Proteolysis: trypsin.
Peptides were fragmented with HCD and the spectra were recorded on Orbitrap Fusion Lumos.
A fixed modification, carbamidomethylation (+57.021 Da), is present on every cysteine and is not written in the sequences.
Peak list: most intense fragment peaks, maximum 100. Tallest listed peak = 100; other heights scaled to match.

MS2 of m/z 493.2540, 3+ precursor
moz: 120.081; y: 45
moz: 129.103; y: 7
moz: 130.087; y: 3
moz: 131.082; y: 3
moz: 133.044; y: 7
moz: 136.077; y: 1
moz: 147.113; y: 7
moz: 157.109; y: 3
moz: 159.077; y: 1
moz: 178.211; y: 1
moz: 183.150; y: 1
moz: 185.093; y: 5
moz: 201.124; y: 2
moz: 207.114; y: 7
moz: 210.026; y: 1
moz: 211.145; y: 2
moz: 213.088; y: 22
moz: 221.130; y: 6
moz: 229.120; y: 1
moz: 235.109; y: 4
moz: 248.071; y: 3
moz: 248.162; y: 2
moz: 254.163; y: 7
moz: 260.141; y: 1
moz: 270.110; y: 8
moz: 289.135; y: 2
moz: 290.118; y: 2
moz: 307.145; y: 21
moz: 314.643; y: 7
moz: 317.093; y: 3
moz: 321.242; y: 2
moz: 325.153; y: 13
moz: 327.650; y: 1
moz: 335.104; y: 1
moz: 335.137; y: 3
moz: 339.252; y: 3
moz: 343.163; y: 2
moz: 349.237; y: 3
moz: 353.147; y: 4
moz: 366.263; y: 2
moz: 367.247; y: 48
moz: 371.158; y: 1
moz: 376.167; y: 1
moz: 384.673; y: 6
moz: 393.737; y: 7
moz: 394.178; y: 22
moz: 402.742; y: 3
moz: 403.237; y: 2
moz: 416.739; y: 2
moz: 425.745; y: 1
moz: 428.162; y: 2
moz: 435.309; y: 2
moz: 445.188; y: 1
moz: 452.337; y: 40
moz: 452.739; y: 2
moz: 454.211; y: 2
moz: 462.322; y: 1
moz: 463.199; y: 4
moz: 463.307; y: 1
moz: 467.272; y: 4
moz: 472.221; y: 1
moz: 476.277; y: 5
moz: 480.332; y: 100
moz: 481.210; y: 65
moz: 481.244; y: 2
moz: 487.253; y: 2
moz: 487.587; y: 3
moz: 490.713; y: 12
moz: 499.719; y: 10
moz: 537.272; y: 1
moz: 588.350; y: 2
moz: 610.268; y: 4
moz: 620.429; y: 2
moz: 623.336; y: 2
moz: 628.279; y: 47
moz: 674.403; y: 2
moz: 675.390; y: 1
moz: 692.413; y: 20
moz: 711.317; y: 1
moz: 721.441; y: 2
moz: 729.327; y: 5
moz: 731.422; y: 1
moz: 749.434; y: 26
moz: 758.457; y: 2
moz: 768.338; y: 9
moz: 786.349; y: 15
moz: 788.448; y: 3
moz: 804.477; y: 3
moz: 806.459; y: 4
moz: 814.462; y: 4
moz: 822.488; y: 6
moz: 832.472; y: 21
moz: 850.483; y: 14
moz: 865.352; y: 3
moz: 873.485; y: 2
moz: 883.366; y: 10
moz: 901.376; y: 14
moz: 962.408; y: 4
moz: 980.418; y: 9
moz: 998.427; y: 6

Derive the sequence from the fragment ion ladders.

The precursor at m/z 493.2540 with charge 3+ has a neutral mass of 1476.740 Da.

y series, C-terminal residue first, counted from water plus a proton (19.018):
y1 147.113: +128.095 = K
y2 307.145: +160.032 = C(+57.02)
y3 394.178: +87.033 = S
y4 481.210: +87.032 = S
y5 628.279: +147.069 = F
y6 729.327: +101.048 = T
y7 786.349: +57.022 = G
y8 901.376: +115.027 = D
y9 998.427: +97.051 = P
From the last y ion to the intact peptide (MH+): 479.32 = an unread stretch

Beginning at a proton (1.007), read the b ions from the N-terminus:
b2 254.163: +253.156 = a gap that could be P + R
b3 367.247: +113.084 = L/I
b4 480.332: +113.085 = L/I
b6 692.413: +212.081 = a gap that could be D + P
b7 749.434: +57.021 = G
b8 850.483: +101.049 = T

These singly charged ions give only part of the sequence: <gap 253.156>LLPDGTFSSCK. Mass does not tell L from I, so L stands for either.

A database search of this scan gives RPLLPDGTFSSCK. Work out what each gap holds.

253.156 = RP (calculated 253.154)
Total: 1476.739 Da calculated, 1476.740 Da from the precursor.

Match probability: 0.99
Matched peaks: 120.08 immonium F | 129.10 y1-H2O | 130.09 y1-NH3 | 131.08 int(GT-CO) | 133.04 immonium C(cam) | 147.11 y1 | 159.08 int(GT) | 183.15 int(PL-CO) | 185.09 int(PD-CO) | 207.11 int(FS-CO) | 211.15 int(PL) | 213.09 int(PD) | 235.11 int(FS) | 248.07 int(SC) | 254.16 b2 | 270.11 int(PDG) | 289.14 y2-H2O | 290.12 y2-NH3 | 307.15 y2 | 314.64 y5++ | 317.09 int(SSC-H2O) | 335.10 int(SSC) | 339.25 a3 | 349.24 b3-H2O | 367.25 b3 | 371.16 int(PDGT) | 376.17 y3-H2O | 384.67 y7-H2O++ | 394.18 y3 | 416.74 b8-H2O++ | 425.75 b8++ | 452.34 a4 | 462.32 b4-H2O | 463.20 y4-H2O | 463.31 b4-NH3 | 480.33 b4 | 481.21 y4 | 487.25 precursor-H2O+++ | 487.59 precursor-H2O+++ isotope | 490.71 y9-H2O++ | 499.72 y9++ | 610.27 y5-H2O | 628.28 y5 | 674.40 b6-H2O | 675.39 b6-NH3 | 692.41 b6 | 711.32 y6-H2O | 721.44 a7 | 729.33 y6 | 731.42 b7-H2O | 749.43 b7 | 768.34 y7-H2O | 786.35 y7 | 822.49 a8 | 832.47 b8-H2O | 850.48 b8 | 883.37 y8-H2O | 901.38 y8 | 980.42 y9-H2O | 998.43 y9